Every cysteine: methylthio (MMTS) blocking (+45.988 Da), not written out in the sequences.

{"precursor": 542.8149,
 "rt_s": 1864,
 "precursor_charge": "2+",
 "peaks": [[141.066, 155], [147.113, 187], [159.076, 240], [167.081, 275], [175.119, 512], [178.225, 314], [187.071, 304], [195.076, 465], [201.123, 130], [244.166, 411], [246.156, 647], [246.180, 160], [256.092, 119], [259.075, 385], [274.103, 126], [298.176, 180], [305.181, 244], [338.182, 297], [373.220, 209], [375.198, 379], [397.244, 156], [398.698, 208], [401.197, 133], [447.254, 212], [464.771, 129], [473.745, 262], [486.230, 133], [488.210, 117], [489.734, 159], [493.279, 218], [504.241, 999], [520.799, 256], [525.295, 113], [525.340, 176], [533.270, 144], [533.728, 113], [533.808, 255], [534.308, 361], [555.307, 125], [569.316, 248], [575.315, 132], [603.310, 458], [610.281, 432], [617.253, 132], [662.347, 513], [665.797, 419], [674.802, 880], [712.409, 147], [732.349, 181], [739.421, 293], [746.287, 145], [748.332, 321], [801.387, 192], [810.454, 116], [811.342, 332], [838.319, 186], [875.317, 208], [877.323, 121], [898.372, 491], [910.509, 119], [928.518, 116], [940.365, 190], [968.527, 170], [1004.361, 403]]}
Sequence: VGTAGIGRPTR
ID confidence: 90%
Mods: none; Calculated mass: 1083.6149 Da; Intensity explained: 17%; Bond coverage: 4 of 10; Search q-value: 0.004; Organism: Mus musculus; Neutral mass: 1083.615 Da; Order taken from the database: T3-R8, P9-T10
Peak identities: {"175.119": "y1", "373.220": "y3", "464.771": "y9²⁺", "493.279": "y10²⁺", "533.808": "precursor-H2O²⁺", "534.308": "precursor-NH3²⁺", "569.316": "y5-NH3", "712.409": "b8", "739.421": "y7-NH3", "810.454": "y8-NH3", "910.509": "b10", "928.518": "y9", "968.527": "y10-NH3"}
Further peaks fit a co-eluting peptide: EM[+15.9949]ESRDEEVEEAR [z=3] - y2 246.156, y3 375.198, y4 504.241, y5 603.310, y6 732.349

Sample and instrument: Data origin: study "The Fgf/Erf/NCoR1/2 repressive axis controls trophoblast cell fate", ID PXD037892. The sample is from Mus musculus. Conditions of this sample: strain: TSGFP trophoblast stem cell line; material: trophoblast stem cells; genotype: Tbl1x-3xFlag overexpression; treatment: PD0325901; dose: 3 µM; extract: anti-FLAG co-immunoprecipitation of nuclear extract, on-bead digest; method: Orbitrap Fusion Lumos. The peptides result from digestion with trypsin. Fragmentation used: HCD.